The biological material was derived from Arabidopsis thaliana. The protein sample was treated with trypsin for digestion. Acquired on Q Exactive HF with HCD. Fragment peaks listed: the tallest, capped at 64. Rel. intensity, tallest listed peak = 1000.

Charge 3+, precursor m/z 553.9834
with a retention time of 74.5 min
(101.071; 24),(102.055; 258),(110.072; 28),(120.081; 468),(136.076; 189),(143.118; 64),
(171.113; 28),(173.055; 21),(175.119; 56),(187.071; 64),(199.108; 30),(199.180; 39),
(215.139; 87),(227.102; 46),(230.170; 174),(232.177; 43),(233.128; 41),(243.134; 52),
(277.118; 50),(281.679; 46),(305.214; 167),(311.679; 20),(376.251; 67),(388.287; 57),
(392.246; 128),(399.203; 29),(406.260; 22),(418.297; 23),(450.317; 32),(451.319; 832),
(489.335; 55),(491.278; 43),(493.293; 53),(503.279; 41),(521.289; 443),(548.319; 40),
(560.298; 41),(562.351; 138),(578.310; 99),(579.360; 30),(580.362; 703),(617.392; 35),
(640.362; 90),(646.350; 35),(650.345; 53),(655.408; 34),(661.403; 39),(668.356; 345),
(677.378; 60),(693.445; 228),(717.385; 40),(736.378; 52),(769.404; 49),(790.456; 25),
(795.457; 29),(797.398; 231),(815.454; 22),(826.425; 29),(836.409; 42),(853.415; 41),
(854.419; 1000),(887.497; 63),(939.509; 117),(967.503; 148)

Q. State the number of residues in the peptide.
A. 9 amino acid residues.

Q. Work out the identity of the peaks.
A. 451.319 y1; 580.362 y2; 693.445 y3; 392.246 b1; 521.289 b2; 668.356 b3; 797.398 b4; 854.419 b5; 967.503 b6; 562.351 y2-H2O; 281.679 y2-H2O++; 503.279 b2-H2O; 650.345 b3-H2O; 836.409 b5-H2O; 493.293 a2; 640.362 a3; 769.404 a4; 826.425 a5; 939.509 a6; 143.118 int GL-CO; 171.113 int GL; 187.071 int EG; 215.139 int LE-CO; 243.134 int LE; 277.118 int EF; 102.055 Imm-E; 120.081 Imm-F; 305.214 intact tag

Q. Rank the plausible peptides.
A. [+304.2071]-SEFEGLLEK[+304.2071] 90%

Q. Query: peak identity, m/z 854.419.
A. Ion: b5. m/z: 854.419. Corresponds to the first 5 residues (SEFEG), charge 1+.

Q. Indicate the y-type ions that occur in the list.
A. y1, y2 and y3.

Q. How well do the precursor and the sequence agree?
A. Calc. m/z 553.9865, error -5.6 ppm.

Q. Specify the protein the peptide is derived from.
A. Ubiquitin-activating enzyme E1 1 (UBA1, P93028), residues 674 to 682 (shared; other genes: 5).